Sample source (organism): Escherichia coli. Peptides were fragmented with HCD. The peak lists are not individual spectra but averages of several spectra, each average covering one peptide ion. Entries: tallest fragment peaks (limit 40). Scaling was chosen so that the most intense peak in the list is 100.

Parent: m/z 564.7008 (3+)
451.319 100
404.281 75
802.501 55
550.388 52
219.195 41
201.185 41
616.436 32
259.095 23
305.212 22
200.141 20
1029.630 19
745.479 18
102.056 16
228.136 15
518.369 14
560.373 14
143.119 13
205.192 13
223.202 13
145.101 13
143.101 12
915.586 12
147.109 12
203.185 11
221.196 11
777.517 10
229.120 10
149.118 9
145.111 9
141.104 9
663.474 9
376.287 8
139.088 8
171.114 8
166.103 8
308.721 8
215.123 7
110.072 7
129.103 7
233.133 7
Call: [+304.2054]-VIVEGINLVK[+304.2054]
Conf.: 99%
Mods: an iTRAQ 8-plex tag on the N-terminus and an iTRAQ 8-plex tag on K10
Bonds covered: 8 of 9
Peaks accounted for: 451.319 [y1], 550.388 [y2], 663.474 [y3], 777.517 [y4], 404.281 [b1], 616.436 [b3], 745.479 [b4], 802.501 [b5], 915.586 [b6], 1029.630 [b7], 376.287 [a1], 143.119 [int GI-28], 171.114 [int GI], 200.141 [int IN-28], 228.136 [int IN], 229.120 [int VE], 102.056 [imm. E], 305.212 [intact tag]